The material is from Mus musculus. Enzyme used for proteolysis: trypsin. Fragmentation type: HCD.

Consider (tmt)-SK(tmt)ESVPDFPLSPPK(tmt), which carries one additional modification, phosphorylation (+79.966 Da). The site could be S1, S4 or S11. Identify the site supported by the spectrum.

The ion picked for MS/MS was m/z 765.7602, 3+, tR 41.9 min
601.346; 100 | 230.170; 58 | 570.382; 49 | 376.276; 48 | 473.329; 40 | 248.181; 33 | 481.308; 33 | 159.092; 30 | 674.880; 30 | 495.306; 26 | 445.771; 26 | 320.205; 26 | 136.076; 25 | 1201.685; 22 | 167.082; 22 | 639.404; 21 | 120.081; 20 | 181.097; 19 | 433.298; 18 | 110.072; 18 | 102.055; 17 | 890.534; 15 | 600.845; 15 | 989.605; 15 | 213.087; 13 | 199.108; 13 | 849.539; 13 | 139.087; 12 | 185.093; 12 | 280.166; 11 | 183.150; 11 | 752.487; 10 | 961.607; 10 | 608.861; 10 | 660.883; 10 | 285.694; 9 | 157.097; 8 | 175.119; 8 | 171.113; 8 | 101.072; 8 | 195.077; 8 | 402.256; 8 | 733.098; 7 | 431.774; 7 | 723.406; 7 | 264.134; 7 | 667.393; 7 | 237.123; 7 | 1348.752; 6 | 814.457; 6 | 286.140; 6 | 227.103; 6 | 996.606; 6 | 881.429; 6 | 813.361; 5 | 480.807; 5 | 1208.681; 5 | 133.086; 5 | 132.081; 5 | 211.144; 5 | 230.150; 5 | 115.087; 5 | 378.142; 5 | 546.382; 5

Supporting ion data: b5 2+ at 495.306, b7 2+ at 601.346 and b8 2+ at 674.880. Fit: S11, not S4. What is seen for b5 2+ at 495.306, b7 2+ at 601.346 and b8 2+ at 674.880 fits S11 and does not fit S1. Site = S11; peptide = (tmt)-SK(tmt)ESVPDFPLS(ph)PPK(tmt).

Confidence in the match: very strong
What each peak is:
601.346,b7 2+
230.170,whole tag
570.382,y3
376.276,y1
473.329,y2
674.880,b8 2+
495.306,b5 2+
445.771,b4 2+
320.205,y4-H3PO4 2+
1201.685,b7
639.404,y4-H3PO4
120.081,imm(F)
102.055,imm(E)
890.534,b4
989.605,b5
213.087,internal PD
849.539,y6-H3PO4
185.093,internal PD-CO
183.150,internal PL-CO
752.487,y5-H3PO4
961.607,a5
285.694,y3 2+
402.256,b3 2+
733.098,parent-H3PO4 3+
723.406,b9 2+
1348.752,b8
814.457,b11-H3PO4 2+
996.606,y7-H3PO4
1208.681,y9-H3PO4
211.144,internal PL
378.142,internal PLS(ph)